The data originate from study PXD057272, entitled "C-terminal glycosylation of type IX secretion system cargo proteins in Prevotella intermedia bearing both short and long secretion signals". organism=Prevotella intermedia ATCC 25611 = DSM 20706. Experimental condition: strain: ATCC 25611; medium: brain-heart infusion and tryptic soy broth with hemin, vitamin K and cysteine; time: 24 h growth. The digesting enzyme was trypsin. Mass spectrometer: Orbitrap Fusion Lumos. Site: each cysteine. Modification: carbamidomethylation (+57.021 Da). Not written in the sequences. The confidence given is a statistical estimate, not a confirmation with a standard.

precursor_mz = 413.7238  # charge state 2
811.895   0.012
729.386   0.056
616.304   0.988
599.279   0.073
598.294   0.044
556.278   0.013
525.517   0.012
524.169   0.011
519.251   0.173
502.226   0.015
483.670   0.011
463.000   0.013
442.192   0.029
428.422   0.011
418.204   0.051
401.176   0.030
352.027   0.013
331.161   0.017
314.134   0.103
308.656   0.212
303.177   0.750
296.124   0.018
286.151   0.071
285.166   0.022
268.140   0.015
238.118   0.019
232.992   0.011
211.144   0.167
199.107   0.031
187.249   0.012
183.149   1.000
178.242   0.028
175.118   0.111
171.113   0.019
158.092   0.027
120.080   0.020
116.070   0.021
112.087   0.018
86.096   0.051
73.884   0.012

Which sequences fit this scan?
PLPTDQR
Probability: 0.99

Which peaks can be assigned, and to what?
175.118  y1
303.177  y2
418.204  y3
519.251  y4
616.304  y5
308.656  y5 2+
729.386  y6
211.144  b2
158.092  y1-NH3
285.166  y2-H2O
286.151  y2-NH3
401.176  y3-NH3
502.226  y4-NH3
598.294  y5-H2O
599.279  y5-NH3
183.149  a2
171.113  int(PT-CO)
199.107  int(PT)
296.124  int(PTD-H2O)
314.134  int(PTD)
442.192  int(PTDQ)
86.096  L/I immonium
112.087  R-NH3 immonium

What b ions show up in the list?
b2.

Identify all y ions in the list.
y1, y2, y3, y4, y5 and y6.

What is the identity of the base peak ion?
m/z 183.149 is due to a2, that is, the first 2 residues (PL), charge 1+, minus CO.